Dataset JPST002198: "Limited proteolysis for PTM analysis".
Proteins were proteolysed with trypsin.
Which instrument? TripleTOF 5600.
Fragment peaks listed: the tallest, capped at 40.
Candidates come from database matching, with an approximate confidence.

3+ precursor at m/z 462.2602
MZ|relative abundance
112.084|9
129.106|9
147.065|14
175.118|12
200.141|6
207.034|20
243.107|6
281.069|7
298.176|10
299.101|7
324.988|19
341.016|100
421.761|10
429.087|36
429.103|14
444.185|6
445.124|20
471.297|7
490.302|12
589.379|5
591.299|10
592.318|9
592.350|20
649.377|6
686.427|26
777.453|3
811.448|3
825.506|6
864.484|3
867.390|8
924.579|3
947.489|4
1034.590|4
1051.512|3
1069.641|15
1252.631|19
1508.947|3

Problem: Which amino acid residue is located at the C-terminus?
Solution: Arginine (R)

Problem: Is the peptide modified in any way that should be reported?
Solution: No, there is none to report.

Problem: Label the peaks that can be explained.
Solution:
175.118 → y1 +R
490.302 → y4 +TLT
686.427 → y6 +PV
421.761 → y7(2+) +R
471.297 → y8(2+) +V
1069.641 → y9 +Q
592.350 → y10(2+) +N
649.377 → y11(2+) +N
444.185 → b4
825.506 → y7-NH3
924.579 → y8-NH3
299.101 → b3-NH3
298.176 → int. PVT

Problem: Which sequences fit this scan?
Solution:
* SNNQVRPVTLTR, 0.99